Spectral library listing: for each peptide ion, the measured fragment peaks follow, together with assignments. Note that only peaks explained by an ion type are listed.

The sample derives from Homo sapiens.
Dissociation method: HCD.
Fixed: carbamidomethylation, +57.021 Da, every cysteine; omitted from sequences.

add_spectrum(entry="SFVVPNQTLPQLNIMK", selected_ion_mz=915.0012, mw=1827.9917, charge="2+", moz=np.array([120.081,147.112,207.112,212.102,228.134,235.107,278.153,334.176,340.161,405.250,433.244,441.211,453.245,505.280,566.326,618.366,690.376,698.883,748.421,748.918,826.453,843.475,956.556,1057.606,1168.636,1299.699,1379.738,1396.763]), i=np.array([101,51,189,94,49,637,66,999,147,54,92,78,39,59,60,47,66,353,77,97,39,760,109,168,37,59,51,751]), label=["Imm-F","y1","a2","int PN","int LN","b2","y2","b3","int PNQ","a4","b4","int PNQT","int PQLN","y4","int PQLNI","y5","y12-NH3^2","y12^2","y13^2","y13^2 iso1","y7-NH3","y7","y8","y9","y10-NH3","y11","y12-NH3","y12"])
Match probability: 0.99